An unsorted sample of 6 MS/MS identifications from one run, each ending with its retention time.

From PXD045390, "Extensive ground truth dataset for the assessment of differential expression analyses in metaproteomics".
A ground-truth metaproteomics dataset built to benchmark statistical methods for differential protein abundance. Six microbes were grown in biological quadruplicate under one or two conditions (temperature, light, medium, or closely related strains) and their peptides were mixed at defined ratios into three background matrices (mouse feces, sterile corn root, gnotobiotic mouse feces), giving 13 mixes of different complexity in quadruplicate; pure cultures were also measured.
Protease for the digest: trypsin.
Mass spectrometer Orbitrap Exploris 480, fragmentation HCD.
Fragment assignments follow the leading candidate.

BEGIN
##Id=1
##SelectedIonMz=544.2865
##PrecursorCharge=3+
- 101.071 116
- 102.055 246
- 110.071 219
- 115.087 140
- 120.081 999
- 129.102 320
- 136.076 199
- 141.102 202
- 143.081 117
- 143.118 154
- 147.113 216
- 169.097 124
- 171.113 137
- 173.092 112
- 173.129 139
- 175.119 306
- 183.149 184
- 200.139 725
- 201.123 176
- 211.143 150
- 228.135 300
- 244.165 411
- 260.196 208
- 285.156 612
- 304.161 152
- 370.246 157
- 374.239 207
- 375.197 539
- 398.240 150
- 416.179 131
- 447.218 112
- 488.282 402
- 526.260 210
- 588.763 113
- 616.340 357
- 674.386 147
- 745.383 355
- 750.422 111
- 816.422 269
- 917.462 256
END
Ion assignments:
175.119: y1+ +R
304.161: y2+ +E
375.197: y3+ +A
488.282: y4+ +I
616.340: y5+ +Q
745.383: y6+ +E
816.422: y7+ +A
917.462: y8+ +T
228.135: b2+ +NI
200.139: a2+
173.092: internal-TA
183.149: internal-PL-CO
211.143: internal-PL
101.071: immonium Q
102.055: immonium E
120.081: immonium F
Possible sequences: {"NIEPLFTAEQIAER": "firm"}
Elution time: 104.0 minutes

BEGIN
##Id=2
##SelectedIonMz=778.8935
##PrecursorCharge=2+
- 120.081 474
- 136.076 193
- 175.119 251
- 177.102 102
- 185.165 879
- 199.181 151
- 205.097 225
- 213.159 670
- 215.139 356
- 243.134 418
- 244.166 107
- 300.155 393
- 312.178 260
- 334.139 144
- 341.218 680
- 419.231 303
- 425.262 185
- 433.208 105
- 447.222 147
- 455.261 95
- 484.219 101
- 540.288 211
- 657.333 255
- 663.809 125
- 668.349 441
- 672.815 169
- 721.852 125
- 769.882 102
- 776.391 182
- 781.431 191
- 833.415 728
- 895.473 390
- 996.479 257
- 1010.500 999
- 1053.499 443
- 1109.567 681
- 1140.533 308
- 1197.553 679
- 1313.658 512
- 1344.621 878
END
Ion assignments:
244.166: y2+ +PK
341.218: y3+ +P
455.261: y4+ +N
776.391: y7+ +GYT
833.415: y8+ +G
996.479: y9+ +Y
1053.499: y10+ +G
1140.533: y11+ +S
1197.553: y12+ +G
1344.621: y13+ +F
672.815: y13++
213.159: b2+ +IV
663.809: y13-H2O++
185.165: a2+
769.882: precursor-H2O++
177.102: internal-FG-CO
205.097: internal-FG
120.081: immonium F
136.076: immonium Y
Possible sequences: {"IVFGSGYGGYTNPPK": "firm"}
Likely interfering peptide: IEGFVDNIQDIHR, 2+, precursor 778.40. Ions: y1+ 175.119, b2+ 243.134, b3+ 300.155, y2+ 312.178, y3+ 425.262, b4+ 447.222, y4+ 540.288, y5+ 668.349, y6+ 781.431, y7+ 895.473, y8+ 1010.500, y9+ 1109.567, y11+ 1313.658
Elution time: 77.6 minutes

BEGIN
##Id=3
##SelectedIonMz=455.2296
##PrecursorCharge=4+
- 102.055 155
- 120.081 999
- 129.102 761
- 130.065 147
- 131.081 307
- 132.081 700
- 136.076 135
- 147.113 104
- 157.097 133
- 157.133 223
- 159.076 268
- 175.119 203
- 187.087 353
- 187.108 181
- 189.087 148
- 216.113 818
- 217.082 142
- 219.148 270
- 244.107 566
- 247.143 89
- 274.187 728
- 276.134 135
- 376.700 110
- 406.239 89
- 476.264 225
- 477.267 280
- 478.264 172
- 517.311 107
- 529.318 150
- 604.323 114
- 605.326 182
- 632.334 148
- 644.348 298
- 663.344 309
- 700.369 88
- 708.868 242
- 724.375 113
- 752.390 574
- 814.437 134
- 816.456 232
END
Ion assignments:
175.119: y1+ +R
274.187: y2+ +V
517.311: y4+ +KD
632.334: y5+ +D
816.456: y7+ +AI
529.318: y9++ +LK
644.348: y11++ +DD
708.868: y12++ +E
752.390: y13++ +S
244.107: b2+ +GW
216.113: a2+
102.055: immonium E
Possible sequences: {"GWASEDDLKAIDKDVR": "firm"}
Elution time: 70.5 minutes

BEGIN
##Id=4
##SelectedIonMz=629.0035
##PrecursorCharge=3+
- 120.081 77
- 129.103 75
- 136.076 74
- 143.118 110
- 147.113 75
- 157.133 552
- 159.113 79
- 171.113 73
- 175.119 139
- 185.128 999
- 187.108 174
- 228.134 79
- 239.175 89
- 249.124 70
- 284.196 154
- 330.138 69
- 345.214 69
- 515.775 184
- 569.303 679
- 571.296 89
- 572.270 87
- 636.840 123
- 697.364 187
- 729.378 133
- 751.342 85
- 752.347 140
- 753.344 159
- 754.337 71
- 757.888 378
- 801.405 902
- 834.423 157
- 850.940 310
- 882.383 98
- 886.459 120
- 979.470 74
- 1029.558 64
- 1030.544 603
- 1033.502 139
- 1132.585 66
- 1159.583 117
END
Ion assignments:
175.119: y1+ +R
569.303: y5+
697.364: y6+ +Q
834.423: y7+ +H
1030.544: y9+ +PV
515.775: y9++
1159.583: y10+ +E
636.840: y11++ +L
729.378: y13++ +GQ
757.888: y14++ +G
801.405: y15++ +S
850.940: y16++ +V
886.459: y17++ +A
185.128: b2+ +LA
284.196: b3+ +V
571.296: y10-H2O++
157.133: a2+
143.118: internal-AV-CO
159.113: internal-VS-CO
171.113: internal-AV
187.108: internal-VS
330.138: internal-SGGQ
Possible sequences: {"LAVSGGQLEPVHQPPAER": "firm"}
Elution time: 61.3 minutes

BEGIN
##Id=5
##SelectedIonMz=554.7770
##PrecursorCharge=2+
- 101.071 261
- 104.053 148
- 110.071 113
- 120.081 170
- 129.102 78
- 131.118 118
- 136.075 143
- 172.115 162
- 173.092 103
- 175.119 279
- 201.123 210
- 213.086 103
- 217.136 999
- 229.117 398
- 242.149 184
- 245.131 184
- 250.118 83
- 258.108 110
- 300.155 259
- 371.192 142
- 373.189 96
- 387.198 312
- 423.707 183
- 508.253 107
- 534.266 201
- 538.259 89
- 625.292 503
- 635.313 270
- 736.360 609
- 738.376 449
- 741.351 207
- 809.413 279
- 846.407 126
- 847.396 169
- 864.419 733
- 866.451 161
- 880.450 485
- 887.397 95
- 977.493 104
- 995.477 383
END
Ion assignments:
175.119: y1+ +R
387.198: y3+ +PD
534.266: y4+ +F
635.313: y5+ +T
736.360: y6+ +T
864.419: y7+ +Q
977.493: y8+ +I
245.131: b2+ +MI
373.189: b3+ +Q
846.407: y7-H2O+
847.396: y7-NH3+
423.707: y7-H2O++
217.136: a2+
213.086: internal-PD
242.149: internal-IQ
101.071: immonium Q
104.053: immonium M
120.081: immonium F
Possible sequences: {"MIQTTFPDR": "firm"}
Likely interfering peptide: IDAALSEAYR, 2+, precursor 554.78. Ions: b2+ 229.117, b3+ 300.155, b4+ 371.192, y4+ 538.259, y5+ 625.292, y6+ 738.376, y7+ 809.413, y8+ 880.450, y9+ 995.477
Elution time: 63.8 minutes

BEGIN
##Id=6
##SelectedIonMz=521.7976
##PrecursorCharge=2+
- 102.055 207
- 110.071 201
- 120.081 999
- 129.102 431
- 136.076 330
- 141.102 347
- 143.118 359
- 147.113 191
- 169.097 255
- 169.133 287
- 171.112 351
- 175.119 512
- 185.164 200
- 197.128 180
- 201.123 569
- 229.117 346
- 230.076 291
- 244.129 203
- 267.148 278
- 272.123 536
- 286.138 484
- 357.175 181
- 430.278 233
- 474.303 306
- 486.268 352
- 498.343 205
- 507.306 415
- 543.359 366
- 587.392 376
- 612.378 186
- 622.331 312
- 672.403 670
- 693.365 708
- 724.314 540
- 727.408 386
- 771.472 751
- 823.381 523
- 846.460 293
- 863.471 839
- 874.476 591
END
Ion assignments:
175.119: y1+ +R
430.278: y4+ +AAI
543.359: y5+ +I
672.403: y6+ +E
771.472: y7+ +V
272.123: b3+ +DGV
244.129: a3+
102.055: immonium E
Possible sequences: {"DGVVEIAAIR": "firm"}
Elution time: 86.8 minutes